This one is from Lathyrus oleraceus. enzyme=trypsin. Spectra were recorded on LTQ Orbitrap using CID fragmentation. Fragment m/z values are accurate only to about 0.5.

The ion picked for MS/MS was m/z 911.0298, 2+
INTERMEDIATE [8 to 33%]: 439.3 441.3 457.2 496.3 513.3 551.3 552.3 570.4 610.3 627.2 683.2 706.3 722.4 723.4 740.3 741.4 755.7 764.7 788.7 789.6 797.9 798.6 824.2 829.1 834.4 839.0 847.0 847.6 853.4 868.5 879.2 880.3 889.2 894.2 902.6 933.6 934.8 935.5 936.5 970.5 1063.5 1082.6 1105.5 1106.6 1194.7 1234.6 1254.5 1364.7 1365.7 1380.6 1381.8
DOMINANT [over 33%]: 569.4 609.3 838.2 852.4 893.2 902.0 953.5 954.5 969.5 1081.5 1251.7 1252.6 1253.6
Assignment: LITELGIKTPADKFFK [fairly high]; alternatively IITELGIKTPADKFFK [very low]
The I/L forms fit the peaks equally well.
Precursor error: +0.2 ppm; Intensity explained: 68%; Bond coverage: 10 of 15; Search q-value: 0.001
Peak identities (best match): 439.3 b4-H2O | 441.3 y3 | 457.2 b4 | 551.3 y4-H2O | 569.4 y4 | 609.3 b6-H2O | 610.3 b6-H2O 13C | 627.2 b6 | 722.4 b7-H2O | 723.4 b7-H2O 13C | 740.3 b7 | 741.4 b7 13C | 797.9 y14++ | 834.4 y7-H2O | 838.2 b15++ | 852.4 y7 | 853.4 y7 13C | 868.5 b8 | 902.0 parent-H2O++ | 935.5 y8-H2O | 936.5 y8-H2O 13C | 953.5 y8 | 954.5 y8 13C | 969.5 b9 | 970.5 b9 13C | 1063.5 y9-H2O | 1081.5 y9 | 1082.6 y9 13C | 1194.7 y10 | 1234.6 b12-H2O or y11-NH3 | 1251.7 y11 | 1252.6 b12 | 1253.6 b12 13C | 1364.7 y12 | 1365.7 y12 13C | 1380.6 b13 | 1381.8 b13 13C